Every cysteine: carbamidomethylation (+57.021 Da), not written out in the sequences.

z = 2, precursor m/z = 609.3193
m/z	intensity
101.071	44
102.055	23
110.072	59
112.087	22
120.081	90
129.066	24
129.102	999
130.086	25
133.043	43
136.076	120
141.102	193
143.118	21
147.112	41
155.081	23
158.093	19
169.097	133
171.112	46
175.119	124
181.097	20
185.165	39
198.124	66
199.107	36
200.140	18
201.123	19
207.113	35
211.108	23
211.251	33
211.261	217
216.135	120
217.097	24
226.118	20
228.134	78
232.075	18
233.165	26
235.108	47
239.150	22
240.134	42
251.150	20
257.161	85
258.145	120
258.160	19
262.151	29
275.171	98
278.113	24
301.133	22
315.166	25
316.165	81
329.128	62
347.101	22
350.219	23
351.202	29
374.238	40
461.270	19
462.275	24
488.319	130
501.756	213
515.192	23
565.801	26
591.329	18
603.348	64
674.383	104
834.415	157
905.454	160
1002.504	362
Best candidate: SKPACADLLSR (confidence 0.99)
PTMs: only the fixed ones
Monoisotopic mass: 1216.6234 Da
Error: +0.5 ppm
Intensity explained: 36%
Neutral mass: 1216.624 Da
Residues the ladder does not order: none
Fragment matches:
1002.504 → y9
501.756 → y9^2+
905.454 → y8
834.415 → y7
488.319 → y4
175.119 → y1
216.135 → b2
674.383 → y6
198.124 → b2-H2O
603.348 → y5
329.128 → int PAC
133.043 → C(cam) immonium
199.107 → b2-NH3
262.151 → y2
565.801 → y10^2+
515.192 → int PACAD
112.087 → R-NH3 immonium
347.101 → int CAD
158.093 → y1-NH3

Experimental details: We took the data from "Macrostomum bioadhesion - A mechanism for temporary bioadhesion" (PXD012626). The sample derives from Macrostomum lignano. Sample conditions: strain: DV1. Enzymatic digestion was performed using trypsin. Recorded with HCD fragmentation (instrument: Q Exactive).